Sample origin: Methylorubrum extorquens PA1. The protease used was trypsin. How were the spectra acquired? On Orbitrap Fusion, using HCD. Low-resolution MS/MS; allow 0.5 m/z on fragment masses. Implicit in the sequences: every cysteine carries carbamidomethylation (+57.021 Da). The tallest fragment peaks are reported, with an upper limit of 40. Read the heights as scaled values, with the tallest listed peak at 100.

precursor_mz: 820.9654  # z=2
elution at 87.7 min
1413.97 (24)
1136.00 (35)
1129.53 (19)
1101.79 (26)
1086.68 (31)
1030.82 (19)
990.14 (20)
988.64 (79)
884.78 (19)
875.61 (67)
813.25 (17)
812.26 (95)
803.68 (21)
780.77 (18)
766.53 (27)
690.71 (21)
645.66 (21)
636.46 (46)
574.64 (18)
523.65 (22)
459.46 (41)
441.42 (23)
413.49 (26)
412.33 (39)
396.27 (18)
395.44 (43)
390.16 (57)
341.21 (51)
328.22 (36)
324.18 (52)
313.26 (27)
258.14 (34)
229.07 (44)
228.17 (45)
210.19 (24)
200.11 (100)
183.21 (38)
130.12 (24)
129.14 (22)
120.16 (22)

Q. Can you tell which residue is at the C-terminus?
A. Residue: lysine (K).

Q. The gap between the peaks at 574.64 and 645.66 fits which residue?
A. Subtraction gives 71.02, which matches the residue mass of alanine (A) (71.04).

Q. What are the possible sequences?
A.
1. QVLAQLITEAALDQK, probability 99%

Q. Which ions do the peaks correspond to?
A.
y1-H2O 129.14
y1-NH3 130.12
a2 200.11
b2-H2O 210.19
b2 228.17
a3 313.26
b3-NH3 324.18
b3 341.21
y3 390.16
b4-NH3 395.44
b4 412.33
y5 574.64
b6-NH3 636.46
y6 645.66
b7 766.53
p-H2O^2 812.26
y8 875.61
y9 988.64
y10 1101.79
y13 1413.97

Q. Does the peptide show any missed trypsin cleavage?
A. It has none.

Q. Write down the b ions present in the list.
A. b2, b3, b4 and b7.

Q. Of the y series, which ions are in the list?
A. y3, y5, y6, y8, y9, y10 and y13.

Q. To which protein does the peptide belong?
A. Parvulin-like PPIase (KEC54_26695, A0AAX3WEU1), residues 91 to 105; the same sequence is also encoded elsewhere (other genes: 2).